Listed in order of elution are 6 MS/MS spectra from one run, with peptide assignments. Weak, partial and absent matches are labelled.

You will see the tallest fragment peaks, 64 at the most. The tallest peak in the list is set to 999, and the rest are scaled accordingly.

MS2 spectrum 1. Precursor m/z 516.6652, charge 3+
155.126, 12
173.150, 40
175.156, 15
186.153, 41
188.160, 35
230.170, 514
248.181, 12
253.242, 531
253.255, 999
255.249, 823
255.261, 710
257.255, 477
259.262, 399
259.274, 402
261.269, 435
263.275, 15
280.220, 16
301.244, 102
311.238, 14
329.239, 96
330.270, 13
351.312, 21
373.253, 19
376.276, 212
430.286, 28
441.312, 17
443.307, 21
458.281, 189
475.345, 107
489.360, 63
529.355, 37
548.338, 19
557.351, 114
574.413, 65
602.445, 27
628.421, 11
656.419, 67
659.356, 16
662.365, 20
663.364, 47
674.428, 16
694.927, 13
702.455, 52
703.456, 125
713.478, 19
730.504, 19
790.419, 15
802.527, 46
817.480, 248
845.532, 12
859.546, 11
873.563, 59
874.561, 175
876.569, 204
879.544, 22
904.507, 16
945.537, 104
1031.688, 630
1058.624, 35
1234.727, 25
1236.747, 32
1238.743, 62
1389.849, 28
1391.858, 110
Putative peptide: [TMT6plex]-K[TMT6plex]DDQLLK[TMT6plex] picked at isotope +1
Confidence: likely, 80%
Could also be: none found
Neutral mass: 1546.974 Da (M+1 peak)
Ions assigned: intact tag 230.17 | b3 817.48 | y1 376.28 | b2 13C 703.46 | b4 945.54 | y2 489.36 | b2 702.46 | b5 1058.62 | y3 602.45 | y4 730.50 | y4-NH3 713.48 | y5 845.53

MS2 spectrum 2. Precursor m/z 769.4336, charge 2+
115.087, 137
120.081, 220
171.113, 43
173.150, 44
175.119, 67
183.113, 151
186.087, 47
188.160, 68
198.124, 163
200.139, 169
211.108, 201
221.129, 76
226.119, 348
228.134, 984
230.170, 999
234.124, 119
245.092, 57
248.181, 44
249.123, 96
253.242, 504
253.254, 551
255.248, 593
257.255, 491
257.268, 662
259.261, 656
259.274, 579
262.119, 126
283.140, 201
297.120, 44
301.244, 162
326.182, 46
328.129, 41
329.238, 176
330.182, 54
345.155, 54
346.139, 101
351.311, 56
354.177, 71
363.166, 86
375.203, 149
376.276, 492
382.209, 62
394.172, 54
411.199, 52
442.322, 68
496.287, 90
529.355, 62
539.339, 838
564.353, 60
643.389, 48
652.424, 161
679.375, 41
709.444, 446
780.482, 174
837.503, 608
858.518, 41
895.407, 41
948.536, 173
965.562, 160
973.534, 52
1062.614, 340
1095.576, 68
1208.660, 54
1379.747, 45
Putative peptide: INFTPQGAGIYK[TMT6plex]
Confidence: confident, 99%
Could also be: none found
Precursor error: +1.5 ppm
Bonds covered: 10 of 11
Neutral mass: 1536.853 Da
Ions assigned: intact tag 230.17 | b2 228.13 | y2 539.34 | y6 837.50 | y1 376.28 | y4 709.44 | y8 1062.61 | imm. F 120.08 | b2-NH3 211.11 | internal-PQG 283.14 | y5 780.48 | y7-NH3 948.54 | a2 200.14 | y3 652.42 | y7 965.56 | b3 375.20 | internal-NFT 363.17 | internal-PQGA 354.18 | internal-NFT-H2O 345.16 | internal-PQGAG 411.20 | internal-GAG 186.09

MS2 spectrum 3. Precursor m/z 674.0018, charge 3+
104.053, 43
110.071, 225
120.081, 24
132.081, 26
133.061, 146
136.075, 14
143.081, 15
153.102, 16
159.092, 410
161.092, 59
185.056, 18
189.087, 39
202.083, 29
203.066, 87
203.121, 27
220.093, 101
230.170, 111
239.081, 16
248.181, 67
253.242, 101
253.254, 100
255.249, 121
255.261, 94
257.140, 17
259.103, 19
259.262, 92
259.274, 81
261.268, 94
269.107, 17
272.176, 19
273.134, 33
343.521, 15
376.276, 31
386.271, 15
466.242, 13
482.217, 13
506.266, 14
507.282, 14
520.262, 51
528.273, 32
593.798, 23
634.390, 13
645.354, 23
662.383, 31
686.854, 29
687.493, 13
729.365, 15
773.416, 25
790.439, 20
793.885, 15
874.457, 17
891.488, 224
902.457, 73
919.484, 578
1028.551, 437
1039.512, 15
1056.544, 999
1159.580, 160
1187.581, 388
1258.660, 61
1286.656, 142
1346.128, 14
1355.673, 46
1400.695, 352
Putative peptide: [TMT6plex]-RFEQEHMVNWITSN
Confidence: confident, 99%
Could also be: none found
Precursor error: +0.0 ppm
Bonds covered: 11 of 13
Neutral mass: 2018.984 Da
Ions assigned: b6 1056.54 | b5 919.48 | a6 1028.55 | imm. W 159.09 | b7 1187.58 | b9 1400.70 | imm. H 110.07 | a5 891.49 | y1 133.06 | b8 1286.66 | intact tag 230.17 | y2 220.09 | y2-NH3 203.07 | b5-NH3 902.46 | a8 1258.66 | internal-TS-CO 161.09 | b6-NH3++ 520.26 | imm. M 104.05 | internal-TS 189.09 | b3 662.38 | y2-H2O 202.08 | b4-NH3 773.42 | imm. F 120.08 | b3-NH3 645.35 | b4 790.44 | internal-HM 269.11 | b10++ 793.89 | b6-NH3 1039.51 | b1 386.27 | internal-HMVN 482.22 | a3 634.39

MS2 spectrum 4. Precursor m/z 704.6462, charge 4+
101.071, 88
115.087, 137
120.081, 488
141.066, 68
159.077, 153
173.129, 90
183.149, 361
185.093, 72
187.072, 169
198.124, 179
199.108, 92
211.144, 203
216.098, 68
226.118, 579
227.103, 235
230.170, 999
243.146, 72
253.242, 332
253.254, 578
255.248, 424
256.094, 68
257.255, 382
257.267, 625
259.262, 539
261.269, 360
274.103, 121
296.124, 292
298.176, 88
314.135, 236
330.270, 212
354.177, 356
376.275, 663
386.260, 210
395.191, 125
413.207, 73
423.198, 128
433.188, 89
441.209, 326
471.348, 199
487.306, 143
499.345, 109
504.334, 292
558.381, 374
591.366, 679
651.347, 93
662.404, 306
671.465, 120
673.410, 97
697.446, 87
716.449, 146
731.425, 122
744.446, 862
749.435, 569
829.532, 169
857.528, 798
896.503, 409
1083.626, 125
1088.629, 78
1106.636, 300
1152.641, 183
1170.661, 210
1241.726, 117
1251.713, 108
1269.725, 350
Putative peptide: ADSIK[TMT6plex]LPESVPQQSPLFSASQK[TMT6plex]
Confidence: confident, 99%
Could also be: none found
Precursor error: +0.8 ppm
Bonds covered: 14 of 21
Neutral mass: 2814.556 Da
Ions assigned: intact tag 230.17 | b5 744.45 | b6 857.53 | y3 591.37 | y1 376.28 | internal-PQ 226.12 | y5 749.44 | imm. F 120.08 | y6 896.50 | internal-SIK[TMT6plex] 558.38 | internal-LP-CO 183.15 | internal-PQQ 354.18 | b10 1269.73 | internal-PQQS 441.21 | y4 662.40 | y8 1106.64 | internal-PES-H2O 296.12 | y2 504.33 | internal-PES 314.14 | internal-PE 227.10 | b9 1170.66 | internal-LP 211.14 | internal-IK[TMT6plex] 471.35 | b9-H2O 1152.64 | internal-PQ-CO 198.12 | b2 187.07 | a6 829.53 | a2 159.08 | a5 716.45 | y2-NH3 487.31 | b8 1083.63 | y5-H2O 731.43 | b3 274.10 | internal-SIK[TMT6plex]L 671.47 | a10 1241.73 | b10-H2O 1251.71 | internal-DSIK[TMT6plex] 673.41 | internal-PQQSPL 651.35 | internal-PE-CO 199.11 | internal-SPL 298.18 | imm. Q 101.07 | internal-K[TMT6plex]LPE 697.45 | y8-H2O 1088.63 | internal-SP 185.09 | internal-QS 216.10 | b3-H2O 256.09

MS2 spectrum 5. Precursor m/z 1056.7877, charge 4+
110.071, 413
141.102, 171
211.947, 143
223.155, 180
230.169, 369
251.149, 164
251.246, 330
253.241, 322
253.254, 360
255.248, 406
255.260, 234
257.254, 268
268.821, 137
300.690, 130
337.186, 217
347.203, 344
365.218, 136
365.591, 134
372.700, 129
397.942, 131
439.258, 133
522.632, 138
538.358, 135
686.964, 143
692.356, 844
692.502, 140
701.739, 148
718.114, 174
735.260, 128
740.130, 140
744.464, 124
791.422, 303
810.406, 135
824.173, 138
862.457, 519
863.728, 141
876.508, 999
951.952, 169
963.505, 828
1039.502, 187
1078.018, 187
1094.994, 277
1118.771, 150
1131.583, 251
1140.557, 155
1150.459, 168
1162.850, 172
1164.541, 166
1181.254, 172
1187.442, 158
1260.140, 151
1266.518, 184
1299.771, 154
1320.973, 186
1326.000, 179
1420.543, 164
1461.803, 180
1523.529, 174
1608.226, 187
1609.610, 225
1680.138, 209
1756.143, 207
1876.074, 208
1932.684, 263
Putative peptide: [TMT6plex]-YAGGNVATPALTITNIHLSDGGEYVC[Carbamidomethyl]EVTN[Deamidated]GK[TMT6plex]DTAR
Confidence: possible, 55%
Could also be: none found
Neutral mass: 4223.122 Da
Ions assigned: y6 876.51 | b5 692.36 | b8 963.51 | b7 862.46 | imm. H 110.07 | intact tag 230.17 | y3 347.20 | b6 791.42 | b10 1131.58

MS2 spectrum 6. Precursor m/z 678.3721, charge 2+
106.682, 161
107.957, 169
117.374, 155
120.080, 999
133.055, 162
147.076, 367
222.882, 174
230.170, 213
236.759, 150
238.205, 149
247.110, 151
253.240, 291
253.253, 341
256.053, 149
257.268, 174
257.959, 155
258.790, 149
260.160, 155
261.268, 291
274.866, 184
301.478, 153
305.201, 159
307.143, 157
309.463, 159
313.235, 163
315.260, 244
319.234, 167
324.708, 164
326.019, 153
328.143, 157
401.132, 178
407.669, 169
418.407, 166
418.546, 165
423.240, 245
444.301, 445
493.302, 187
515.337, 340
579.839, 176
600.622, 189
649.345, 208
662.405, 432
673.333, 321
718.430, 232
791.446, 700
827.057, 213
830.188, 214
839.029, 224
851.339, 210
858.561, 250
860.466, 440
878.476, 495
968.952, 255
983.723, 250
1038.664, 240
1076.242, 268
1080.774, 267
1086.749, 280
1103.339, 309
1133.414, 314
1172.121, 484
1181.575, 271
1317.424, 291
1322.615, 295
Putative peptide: [TMT6plex]-ITAFESAFLQ
Confidence: confident, 99%
Could also be: none found
Precursor error: -2.9 ppm
Bonds covered: 7 of 9
Neutral mass: 1354.730 Da
Ions assigned: imm. F 120.08 | b5 791.45 | b6 878.48 | b2 444.30 | b6-H2O 860.47 | b4 662.41 | y1 147.08 | b3 515.34 | a1 315.26 | intact tag 230.17 | y2 260.16

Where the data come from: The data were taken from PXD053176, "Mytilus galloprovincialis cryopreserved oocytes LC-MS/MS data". Organism: Mytilus galloprovincialis. Sample conditions: material: oocytes; multiplexed conditions: seawater control, DMSO 1.5 M, ethylene glycol 1.5 M, each cryoprotectant with flash freezing or monitored slow freezing; fraction: 5. Proteins were proteolysed with trypsin. Which instrument? LTQ Orbitrap Elite.